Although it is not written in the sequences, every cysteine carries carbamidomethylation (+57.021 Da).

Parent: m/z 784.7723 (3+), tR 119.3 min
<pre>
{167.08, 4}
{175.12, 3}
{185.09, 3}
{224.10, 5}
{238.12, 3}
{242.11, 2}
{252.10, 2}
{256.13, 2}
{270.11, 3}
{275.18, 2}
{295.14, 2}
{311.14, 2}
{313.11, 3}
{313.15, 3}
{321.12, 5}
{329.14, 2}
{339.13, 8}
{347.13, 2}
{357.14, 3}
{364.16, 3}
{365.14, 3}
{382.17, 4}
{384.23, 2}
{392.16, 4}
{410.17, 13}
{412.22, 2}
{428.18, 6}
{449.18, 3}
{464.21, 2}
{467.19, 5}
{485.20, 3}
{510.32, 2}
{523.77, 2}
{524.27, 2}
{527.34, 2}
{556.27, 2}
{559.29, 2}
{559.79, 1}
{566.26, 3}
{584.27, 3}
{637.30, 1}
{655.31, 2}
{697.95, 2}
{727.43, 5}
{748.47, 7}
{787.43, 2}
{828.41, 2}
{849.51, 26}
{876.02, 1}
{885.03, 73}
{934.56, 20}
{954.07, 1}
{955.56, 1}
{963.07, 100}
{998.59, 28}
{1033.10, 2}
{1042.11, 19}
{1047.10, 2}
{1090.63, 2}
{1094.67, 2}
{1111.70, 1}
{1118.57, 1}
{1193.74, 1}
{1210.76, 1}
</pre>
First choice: DGPSAGVAMATAIVSIITGIPVRR
Reliability: 0.99
Not ruled out: nothing close
Mods: none; Chemical formula: C102H178N30O31S; Precursor error: -1.9 ppm; Matched intensity: 86%; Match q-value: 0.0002; Observed mass: 2351.295 Da
Fragment matches:
* 175.12 = y1
* 527.34 = y4
* 1111.70 = y10
* 1210.76 = y11
* 697.95 = y13++
* 748.47 = y14++
* 849.51 = y16++
* 885.03 = y17++
* 934.56 = y18++
* 963.07 = y19++
* 998.59 = y20++
* 1042.11 = y21++
* 1090.63 = y22++
* 727.43 = y22+++
* 270.11 = b3
* 357.14 = b4
* 428.18 = b5
* 485.20 = b6
* 584.27 = b7
* 655.31 = b8
* 510.32 = y4-NH3
* 1094.67 = y10-NH3
* 1193.74 = y11-NH3
* 876.02 = y17-H2O++
* 954.07 = y19-H2O++
* 1033.10 = y21-H2O++
* 252.10 = b3-H2O
* 339.13 = b4-H2O
* 410.17 = b5-H2O
* 467.19 = b6-H2O
* 566.26 = b7-H2O
* 637.30 = b8-H2O
* 242.11 = a3
* 329.14 = a4
* 556.27 = a7
* 167.08 = internal-PS-H2O
* 185.09 = internal-PS
* 238.12 = internal-PSA-H2O
* 256.13 = internal-PSA
* 313.15 = internal-GPSA
* 412.22 = internal-PSAGV

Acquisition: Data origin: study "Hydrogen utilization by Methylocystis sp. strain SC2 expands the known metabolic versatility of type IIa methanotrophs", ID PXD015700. Biological source: Methylocystis hydrogenophila. Sample conditions: strain: SC2; material: cells. Proteins were digested with trypsin. What were the spectra measured on? Q Exactive.